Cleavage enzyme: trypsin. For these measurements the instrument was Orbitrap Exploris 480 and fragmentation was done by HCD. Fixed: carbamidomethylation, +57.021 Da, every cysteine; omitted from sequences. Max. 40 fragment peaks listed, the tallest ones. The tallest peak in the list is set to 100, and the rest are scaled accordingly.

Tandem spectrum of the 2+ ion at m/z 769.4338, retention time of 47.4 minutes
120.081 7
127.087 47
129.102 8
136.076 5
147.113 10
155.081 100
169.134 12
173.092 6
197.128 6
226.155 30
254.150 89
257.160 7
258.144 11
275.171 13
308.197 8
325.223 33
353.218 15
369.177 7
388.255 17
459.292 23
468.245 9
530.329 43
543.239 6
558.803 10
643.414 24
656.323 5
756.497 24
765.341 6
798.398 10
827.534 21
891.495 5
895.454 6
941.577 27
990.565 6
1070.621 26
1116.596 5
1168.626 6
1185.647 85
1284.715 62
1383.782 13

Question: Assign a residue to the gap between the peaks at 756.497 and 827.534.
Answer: The spacing of 71.037 matches alanine (A), whose residue mass is 71.037.

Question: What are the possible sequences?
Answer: GPVVDENALIAALQK
P(correct): 99%
Close rivals: none

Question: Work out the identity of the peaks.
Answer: 155.08 -> b2, 254.15 -> b3, 1185.65 -> y11, 1284.72 -> y12, 127.09 -> a2, 530.33 -> y5, 325.22 -> a4, 226.16 -> a3, 941.58 -> y9, 1070.62 -> y10, 756.50 -> y7, 643.41 -> y6, 459.29 -> y4, 827.53 -> y8, 388.26 -> y3, 353.22 -> b4, 275.17 -> y2, 1383.78 -> y13, 169.13 -> int. PV-CO, 258.14 -> y2-NH3, 147.11 -> y1, 468.25 -> b5, 129.10 -> y1-H2O, 257.16 -> y2-H2O, 765.34 -> b8-NH3, 895.45 -> b9, 197.13 -> int. PV, 1168.63 -> y11-NH3

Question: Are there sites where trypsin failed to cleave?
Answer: Zero.

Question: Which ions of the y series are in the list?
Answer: y1, y2, y3, y4, y5, y6, y7, y8, y9, y10, y11, y12 and y13.

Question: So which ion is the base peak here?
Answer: What appears at m/z 155.081 is b2, namely the first 2 residues (GP), charge 1+.